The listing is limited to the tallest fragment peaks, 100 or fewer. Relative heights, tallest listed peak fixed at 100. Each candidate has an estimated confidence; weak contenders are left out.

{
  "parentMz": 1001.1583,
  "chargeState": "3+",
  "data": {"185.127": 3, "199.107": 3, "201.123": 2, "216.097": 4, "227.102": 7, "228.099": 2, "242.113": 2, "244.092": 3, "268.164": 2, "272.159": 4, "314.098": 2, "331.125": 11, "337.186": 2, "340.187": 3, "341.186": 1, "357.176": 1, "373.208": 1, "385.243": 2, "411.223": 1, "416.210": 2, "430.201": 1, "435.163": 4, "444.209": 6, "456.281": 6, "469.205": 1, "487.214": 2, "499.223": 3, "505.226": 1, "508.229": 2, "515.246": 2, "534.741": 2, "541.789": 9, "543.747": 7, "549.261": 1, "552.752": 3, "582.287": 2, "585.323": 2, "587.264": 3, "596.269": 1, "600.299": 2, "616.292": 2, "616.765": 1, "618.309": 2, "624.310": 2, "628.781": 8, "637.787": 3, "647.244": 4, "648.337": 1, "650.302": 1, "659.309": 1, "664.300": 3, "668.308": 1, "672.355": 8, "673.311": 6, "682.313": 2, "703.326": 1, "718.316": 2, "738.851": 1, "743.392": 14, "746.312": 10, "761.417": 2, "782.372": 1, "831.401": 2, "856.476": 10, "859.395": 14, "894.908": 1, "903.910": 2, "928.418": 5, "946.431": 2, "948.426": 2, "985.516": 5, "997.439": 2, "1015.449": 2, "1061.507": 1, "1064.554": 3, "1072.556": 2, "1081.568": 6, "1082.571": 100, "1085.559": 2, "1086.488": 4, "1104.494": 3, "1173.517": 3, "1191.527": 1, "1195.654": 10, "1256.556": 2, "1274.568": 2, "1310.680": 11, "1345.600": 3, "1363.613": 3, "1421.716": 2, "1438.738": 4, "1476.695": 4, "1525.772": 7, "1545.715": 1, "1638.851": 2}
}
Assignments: y1+ +R[Label:13C(6)15N(4)] = 185.13 | y2+ +S = 272.16 | y3+ +L = 385.24 | y4+ +A = 456.28 | y5+ +E = 585.32 | y6+ +S = 672.36 | y7+ +A = 743.39 | y8+ +I = 856.48 | y9+ +E = 985.52 | y10+ +P = 1082.57 | y10++ = 541.79 | y11+ +I = 1195.65 | y12+ +D = 1310.68 | y13+ +Q = 1438.74 | y14+ +S = 1525.77 | y15+ +L = 1638.85 | b2+ +TR[Label:13C(6)15N(4)] = 268.16 | b3+ +S[Phospho] = 435.16 | b5+ +PD = 647.24 | b6+ +V = 746.31 | b7+ +I = 859.40 | b7++ = 430.20 | b8+ +S = 946.43 | b10+ +SA = 1104.49 | b10++ = 552.75 | b11+ +S = 1191.53 | b11++ = 596.27 | b13+ +TA = 1363.61 | b13++ = 682.31 | b14+ +L = 1476.70 | b14++ = 738.85 | b15++ +S = 782.37 | b17++ +QD = 903.91 | y10-H2O+ = 1064.55 | y13-NH3+ = 1421.72 | b3-H3PO4+ = 337.19 | b5-H3PO4+ = 549.26 | b6-H3PO4+ = 648.34 | b7-H3PO4+ = 761.42 | b8-H2O+ = 928.42 | b9-H2O+ = 1015.45 | b9-H2O++ = 508.23 | b10-H2O+ = 1086.49 | b10-H2O++ = 543.75 | b11-H2O+ = 1173.52 | b11-H2O++ = 587.26 | b12-H2O+ = 1274.57 | b12-H2O++ = 637.79 | b13-H2O+ = 1345.60 | b13-H2O++ = 673.31 | b15-H2O+ = 1545.72 | b17-H2O++ = 894.91 | a6+ = 718.32 | a7+ = 831.40 | int. PE-CO = 199.11 | int. IS = 201.12 | int. SQ = 216.10 | int. PE = 227.10 | int. QD = 244.09 | int. SQD = 331.13 | int. IPE = 340.19 | int. QDI = 357.18 | int. STAL = 373.21 | int. PEIA = 411.22 | int. LSQD = 444.21 | int. IPE M+1 = 341.19
Peptide candidates:
1. TR[Label:13C(6)15N(4)]S[Phospho]PDVISSASTALSQDIPEIASEALSR[Label:13C(6)15N(4)] - 99%
Elemental formula: C109[13C]12H206N27[15N]8O50P
Precursor error: -0.8 ppm
Intensity explained: 86%
Protein match: Enhancer of mRNA-decapping protein 4 (EDC4, Q6P2E9)
Residues: 727-754
Protein's organism: Homo sapiens
Measured neutral mass: 3000.453 Da
Order taken from the database: T1-R2, P4-D5, S9-A10, T12-A13

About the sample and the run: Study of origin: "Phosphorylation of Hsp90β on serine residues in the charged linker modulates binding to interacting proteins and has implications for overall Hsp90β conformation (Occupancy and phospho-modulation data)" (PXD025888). Sample origin: Homo sapiens. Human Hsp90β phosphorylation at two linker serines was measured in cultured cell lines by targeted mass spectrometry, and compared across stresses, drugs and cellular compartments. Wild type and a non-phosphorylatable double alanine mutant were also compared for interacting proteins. Instrument | Orbitrap Fusion.